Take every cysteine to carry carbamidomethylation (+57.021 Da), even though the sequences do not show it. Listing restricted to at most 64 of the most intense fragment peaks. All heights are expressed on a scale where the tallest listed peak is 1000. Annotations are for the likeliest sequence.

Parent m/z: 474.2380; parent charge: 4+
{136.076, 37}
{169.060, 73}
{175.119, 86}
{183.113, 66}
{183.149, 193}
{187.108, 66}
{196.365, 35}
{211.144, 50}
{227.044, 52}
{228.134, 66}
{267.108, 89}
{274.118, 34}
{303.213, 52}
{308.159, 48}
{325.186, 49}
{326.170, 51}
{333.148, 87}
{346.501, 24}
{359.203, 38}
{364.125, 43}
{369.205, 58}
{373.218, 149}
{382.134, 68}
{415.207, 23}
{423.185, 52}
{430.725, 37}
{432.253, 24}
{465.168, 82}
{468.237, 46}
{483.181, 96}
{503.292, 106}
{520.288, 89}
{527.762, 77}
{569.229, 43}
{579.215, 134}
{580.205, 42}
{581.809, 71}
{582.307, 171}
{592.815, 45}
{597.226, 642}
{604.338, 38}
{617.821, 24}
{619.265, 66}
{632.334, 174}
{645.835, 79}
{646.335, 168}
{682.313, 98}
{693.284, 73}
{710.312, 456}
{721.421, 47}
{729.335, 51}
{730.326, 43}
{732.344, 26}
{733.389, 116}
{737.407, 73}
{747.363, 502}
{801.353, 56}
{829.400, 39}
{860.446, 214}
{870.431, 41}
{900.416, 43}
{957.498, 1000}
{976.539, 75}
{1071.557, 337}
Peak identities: 303.213 y2 +RK, 432.253 y3 +E, 503.292 y4 +A, 632.334 y5 +E, 747.363 y6 +D, 860.446 y7 +L, 430.725 y7^2+, 957.498 y8 +P, 592.815 y10^2+ +IN, 267.108 b2 +HE, 382.134 b3 +D, 483.181 b4 +T, 597.226 b5 +N, 710.312 b6 +I, 308.159 y5-NH3^2+, 527.762 y9-NH3^2+, 870.431 y15-NH3^2+, 364.125 b3-H2O, 465.168 b4-H2O, 579.215 b5-H2O, 580.205 b5-NH3, 693.284 b6-NH3, 569.229 a5, 682.313 a6, 183.149 int PL-CO, 211.144 int PL, 228.134 int NI, 325.186 int INP, 326.170 int PLD
ID: HEDTNIINPLDEAERK, probability 0.99
Error: +0.0 ppm
Intensity explained: 64%
Cleavages seen: 12 of 15
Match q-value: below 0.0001
Protein's organism: Sordaria macrospora
Precursor neutral mass: 1892.923 Da
Stretches of unproven order: H1-E2, I7-N8, R15-K16

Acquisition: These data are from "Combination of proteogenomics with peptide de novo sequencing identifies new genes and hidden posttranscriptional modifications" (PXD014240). The sample is from Sordaria macrospora. Recorded for this sample: strain: R19027 (wild type); genotype: wild type; genome: PRJNA391581; material: mycelium; time: 7 days; medium: BMM liquid medium; method: trypsin digestion, pH 8. The proteins had been digested by trypsin.